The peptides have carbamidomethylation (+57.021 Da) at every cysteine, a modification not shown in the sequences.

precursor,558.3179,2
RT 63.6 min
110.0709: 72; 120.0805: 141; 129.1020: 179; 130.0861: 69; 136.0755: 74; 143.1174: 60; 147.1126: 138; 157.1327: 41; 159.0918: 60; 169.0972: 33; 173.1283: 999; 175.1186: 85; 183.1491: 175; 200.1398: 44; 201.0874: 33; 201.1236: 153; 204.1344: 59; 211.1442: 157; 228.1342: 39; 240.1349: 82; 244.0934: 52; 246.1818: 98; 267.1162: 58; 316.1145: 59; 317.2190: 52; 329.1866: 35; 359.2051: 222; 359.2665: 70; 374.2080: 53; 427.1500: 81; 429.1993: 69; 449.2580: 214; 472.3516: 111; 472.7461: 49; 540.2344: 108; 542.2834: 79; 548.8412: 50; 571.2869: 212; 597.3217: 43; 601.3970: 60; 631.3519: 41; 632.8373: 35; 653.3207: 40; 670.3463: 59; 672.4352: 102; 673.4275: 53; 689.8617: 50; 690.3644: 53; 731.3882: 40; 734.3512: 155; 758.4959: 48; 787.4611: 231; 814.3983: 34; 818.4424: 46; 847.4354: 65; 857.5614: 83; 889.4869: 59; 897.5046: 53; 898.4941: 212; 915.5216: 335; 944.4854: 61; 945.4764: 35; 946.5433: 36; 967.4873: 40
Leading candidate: SIQDAELLVK - secure, 99%
Monoisotopic mass: 1114.6234 Da
Precursor error: -1.9 ppm
Share of listed intensity explained: 51%
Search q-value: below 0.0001
From protein: Microtubule-actin cross-linking factor 1, isoforms 1/2/3/4/5 (MACF1, Q9UPN3)
Residues: 1165-1174
Protein's organism: Homo sapiens
Matched peaks:
- y1-H2O, 129.1020
- y1-NH3, 130.0861
- y1, 147.1126
- a2, 173.1283
- AE internal, 201.0874
- b2, 201.1236
- QD internal, 244.0934
- y2, 246.1818
- DAE internal, 316.1145
- b3, 329.1866
- y3, 359.2665
- DAEL internal, 429.1993
- y8-H2O²⁺, 449.2580
- y4, 472.3516
- y5, 601.3970
- y6, 672.4352
- y7, 787.4611
- y8-H2O, 897.5046
- y8-NH3, 898.4941
- y8, 915.5216

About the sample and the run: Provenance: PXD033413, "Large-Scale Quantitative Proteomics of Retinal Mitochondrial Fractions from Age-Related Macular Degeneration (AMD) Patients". The sample under study is from Homo sapiens. Sample conditions: material: retinal pigment epithelium, organelle-enriched fraction; clinical group: early AMD (Minnesota Grading System stage 2). The proteins underwent trypsin digestion. These spectra were measured on Orbitrap Fusion Lumos.